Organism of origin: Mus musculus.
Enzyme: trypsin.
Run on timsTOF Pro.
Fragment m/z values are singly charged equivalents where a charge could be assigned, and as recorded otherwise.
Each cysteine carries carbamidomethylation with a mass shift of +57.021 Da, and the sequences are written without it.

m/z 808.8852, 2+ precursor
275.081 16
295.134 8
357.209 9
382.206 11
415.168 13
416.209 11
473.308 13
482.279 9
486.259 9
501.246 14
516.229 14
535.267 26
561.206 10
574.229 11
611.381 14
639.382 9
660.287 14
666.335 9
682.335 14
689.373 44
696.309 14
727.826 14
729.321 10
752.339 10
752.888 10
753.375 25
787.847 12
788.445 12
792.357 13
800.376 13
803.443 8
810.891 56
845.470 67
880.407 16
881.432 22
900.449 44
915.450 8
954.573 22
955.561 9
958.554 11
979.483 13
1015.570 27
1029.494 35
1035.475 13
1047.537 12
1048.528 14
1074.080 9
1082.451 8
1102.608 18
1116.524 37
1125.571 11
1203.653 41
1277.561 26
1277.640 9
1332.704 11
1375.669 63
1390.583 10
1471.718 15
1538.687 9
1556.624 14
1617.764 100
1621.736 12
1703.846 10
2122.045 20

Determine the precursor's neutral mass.
From (m/z − 1.00728) × 2 we get 1615.756 Da.

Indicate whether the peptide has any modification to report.
None.

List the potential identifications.
LLNCSEFAFTDTAK (firm)

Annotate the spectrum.
y5: 535.27
y6: 682.34
y7: 753.38
y8: 900.45
y9: 1029.49
y10: 1116.52
y12: 1390.58
y13²⁺: 752.34
b4: 501.25
y4-H2O: 416.21
precursor-NH3²⁺: 800.38

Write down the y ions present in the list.
y5, y6, y7, y8, y9, y10, y12 and y13.

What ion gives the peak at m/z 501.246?
That peak, m/z 501.246, is b4: the first 4 residues (LLNC), charge 1+.

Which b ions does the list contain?
b4.